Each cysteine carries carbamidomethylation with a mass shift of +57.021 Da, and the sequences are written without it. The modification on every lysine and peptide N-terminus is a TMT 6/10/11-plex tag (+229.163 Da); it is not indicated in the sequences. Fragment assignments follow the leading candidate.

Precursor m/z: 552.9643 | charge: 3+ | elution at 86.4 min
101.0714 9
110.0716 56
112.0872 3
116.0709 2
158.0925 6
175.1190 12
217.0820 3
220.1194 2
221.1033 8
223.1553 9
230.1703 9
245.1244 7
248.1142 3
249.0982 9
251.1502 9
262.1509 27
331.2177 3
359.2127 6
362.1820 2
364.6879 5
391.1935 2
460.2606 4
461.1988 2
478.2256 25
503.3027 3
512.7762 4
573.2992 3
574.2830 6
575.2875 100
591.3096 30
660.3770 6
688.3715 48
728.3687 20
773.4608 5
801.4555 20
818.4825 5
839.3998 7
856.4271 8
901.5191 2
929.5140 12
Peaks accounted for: 101.0714 is imm(Q), 110.0716 is imm(H), 112.0872 is imm(R-NH3), 158.0925 is y1-NH3, 175.1190 is y1, 217.0820 is internal TD, 223.1553 is internal HL-CO, 230.1703 is tag ion, 245.1244 is y2-NH3, 251.1502 is internal HL, 262.1509 is y2, 331.2177 is a1, 359.2127 is b1, 364.6879 is y6(2+), 391.1935 is y3, 460.2606 is b2, 461.1988 is y4-NH3, 478.2256 is y4, 573.2992 is y5-H2O, 574.2830 is y5-NH3, 575.2875 is b3, 591.3096 is y5, 660.3770 is a4, 688.3715 is b4, 728.3687 is y6, 773.4608 is a5, 801.4555 is b5, 839.3998 is y7-NH3, 856.4271 is y7, 901.5191 is a6, 929.5140 is b6
Rank 1: ETDLLQHLSESR (confidence 0.99)
Monoisotopic mass: 1655.8682 Da | Mass error: +1.8 ppm | Explained intensity: 92% | Protein match: Carnitine O-palmitoyltransferase 1, muscle isoform (Cpt1b, Q924X2) | Position in protein: 322-333 | Residues whose order the peaks leave open: none

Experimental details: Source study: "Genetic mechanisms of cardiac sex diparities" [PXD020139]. The material is from Mus musculus. Recorded for this sample: material: heart; mixed conditions: sexes and strains or genotypes in one TMT set; fraction: 3. Digestion of the proteins employed trypsin. For these measurements the instrument was Q Exactive HF and fragmentation was done by HCD.